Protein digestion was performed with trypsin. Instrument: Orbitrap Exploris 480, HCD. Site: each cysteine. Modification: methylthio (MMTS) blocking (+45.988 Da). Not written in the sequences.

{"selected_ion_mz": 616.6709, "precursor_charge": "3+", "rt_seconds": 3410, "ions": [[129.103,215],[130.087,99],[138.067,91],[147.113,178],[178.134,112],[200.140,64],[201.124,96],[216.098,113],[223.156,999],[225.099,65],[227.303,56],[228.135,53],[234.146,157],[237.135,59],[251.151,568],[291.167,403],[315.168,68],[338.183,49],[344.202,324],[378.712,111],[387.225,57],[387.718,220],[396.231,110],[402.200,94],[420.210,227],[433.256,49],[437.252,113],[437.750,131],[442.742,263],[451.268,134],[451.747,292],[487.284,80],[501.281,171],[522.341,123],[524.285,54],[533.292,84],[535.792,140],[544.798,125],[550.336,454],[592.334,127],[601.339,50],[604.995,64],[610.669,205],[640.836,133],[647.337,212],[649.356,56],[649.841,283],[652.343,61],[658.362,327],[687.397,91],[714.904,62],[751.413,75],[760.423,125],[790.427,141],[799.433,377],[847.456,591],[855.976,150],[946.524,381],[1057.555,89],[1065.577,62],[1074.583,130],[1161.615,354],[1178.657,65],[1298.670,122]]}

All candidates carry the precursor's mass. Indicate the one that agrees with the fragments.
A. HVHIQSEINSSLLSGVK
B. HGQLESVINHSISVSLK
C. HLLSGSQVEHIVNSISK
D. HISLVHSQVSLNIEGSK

Chosen: D (HISLVHSQVSLNIEGSK). Matched b and y ions stand at 4 for A, 2 for B, 6 for C and 28 for D.

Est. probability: 99%
Peak assignments: 129.103: y_1-H2O, 130.087: y_1-NH3, 147.113: y_1, 200.140: int(QV-CO), 201.124: int(IS), 216.098: int(SQ), 223.156: a_2, 225.099: int(HS), 228.135: int(QV), 234.146: y_2, 237.135: int(VH), 251.151: b_2, 291.167: y_3, 315.168: y_6-H2O++, 338.183: b_3, 344.202: b_6++, 378.712: b_7-H2O++, 387.718: b_7++, 402.200: y_4-H2O, 420.210: y_4, 433.256: b_4-H2O, 437.252: int(SLVH), 442.742: b_8-H2O++, 451.268: b_4, 451.747: b_8++, 501.281: b_9++, 522.341: a_5, 533.292: y_5, 535.792: b_10-H2O++, 544.798: b_10++, 550.336: b_5, 592.334: b_11-H2O++, 601.339: b_11++, 610.669: precursor-H2O+++, 640.836: y_12-H2O++, 647.337: y_6, 649.356: b_12-H2O++, 649.841: y_12++, 658.362: b_12++, 687.397: b_6, 714.904: b_13++, 760.423: y_7, 790.427: y_15-H2O++, 799.433: y_15++, 847.456: y_8, 855.976: y_16++, 946.524: y_9, 1057.555: y_10-NH3, 1074.583: y_10, 1161.615: y_11, 1298.670: y_12